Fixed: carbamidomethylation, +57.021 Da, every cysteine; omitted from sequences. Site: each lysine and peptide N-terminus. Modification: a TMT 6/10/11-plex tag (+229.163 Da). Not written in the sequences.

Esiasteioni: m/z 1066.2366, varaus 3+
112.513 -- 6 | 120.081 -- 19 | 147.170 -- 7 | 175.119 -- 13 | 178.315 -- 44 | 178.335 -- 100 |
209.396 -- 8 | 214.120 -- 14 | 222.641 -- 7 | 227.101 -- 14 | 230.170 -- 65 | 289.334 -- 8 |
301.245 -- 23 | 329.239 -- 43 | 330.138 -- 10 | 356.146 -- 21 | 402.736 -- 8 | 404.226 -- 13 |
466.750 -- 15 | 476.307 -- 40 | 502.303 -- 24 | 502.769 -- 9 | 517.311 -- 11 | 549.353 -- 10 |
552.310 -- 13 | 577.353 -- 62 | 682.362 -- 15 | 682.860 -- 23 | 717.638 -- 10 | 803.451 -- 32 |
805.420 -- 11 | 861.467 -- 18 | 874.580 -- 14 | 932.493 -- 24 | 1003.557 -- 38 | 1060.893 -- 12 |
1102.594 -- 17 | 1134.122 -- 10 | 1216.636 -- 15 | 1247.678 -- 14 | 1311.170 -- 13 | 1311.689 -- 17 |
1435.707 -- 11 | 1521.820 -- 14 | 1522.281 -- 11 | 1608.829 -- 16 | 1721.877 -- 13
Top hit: VFTPEEAVNFILSCLEDEKIQTR, 0.99
Error: -0.4 ppm | Explained intensity: 48% | Organism: Homo sapiens
Fragment annotation:
112.513 -- 6 none | 120.081 -- 19 immonium F | 147.170 -- 7 none | 175.119 -- 13 y1 | 178.315 -- 44 none | 178.335 -- 100 none |
209.396 -- 8 none | 214.120 -- 14 none | 222.641 -- 7 none | 227.101 -- 14 none | 230.170 -- 65 intact tag | 289.334 -- 8 none |
301.245 -- 23 a1 | 329.239 -- 43 b1 | 330.138 -- 10 none | 356.146 -- 21 int. PEE | 402.736 -- 8 none | 404.226 -- 13 y3 |
466.750 -- 15 none | 476.307 -- 40 b2 | 502.303 -- 24 y6^2 | 502.769 -- 9 none | 517.311 -- 11 y4 | 549.353 -- 10 a3 |
552.310 -- 13 none | 577.353 -- 62 b3 | 682.362 -- 15 none | 682.860 -- 23 none | 717.638 -- 10 none | 803.451 -- 32 b5 |
805.420 -- 11 none | 861.467 -- 18 none | 874.580 -- 14 y5 | 932.493 -- 24 b6 | 1003.557 -- 38 none | 1060.893 -- 12 none |
1102.594 -- 17 b8 | 1134.122 -- 10 none | 1216.636 -- 15 b9 | 1247.678 -- 14 y8 | 1311.170 -- 13 none | 1311.689 -- 17 none |
1435.707 -- 11 none | 1521.820 -- 14 none | 1522.281 -- 11 none | 1608.829 -- 16 none | 1721.877 -- 13 none

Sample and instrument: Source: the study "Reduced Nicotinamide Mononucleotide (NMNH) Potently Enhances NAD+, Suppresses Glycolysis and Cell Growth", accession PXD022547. Species sampled: Homo sapiens. The study tests whether reduced nicotinamide mononucleotide (NMNH) raises NAD+ and NADH more strongly than NMN and how it affects glycolysis, the TCA cycle and cell growth. Proteomics of human cultured cells treated with NMNH or control used TMT sixplex labelling, so each run holds a mix of conditions, apparently split into HPLC fractions. Sample conditions: material: cultured cells. Proteins were proteolysed with trypsin. Spectra from Orbitrap Fusion Lumos, fragmentation method HCD.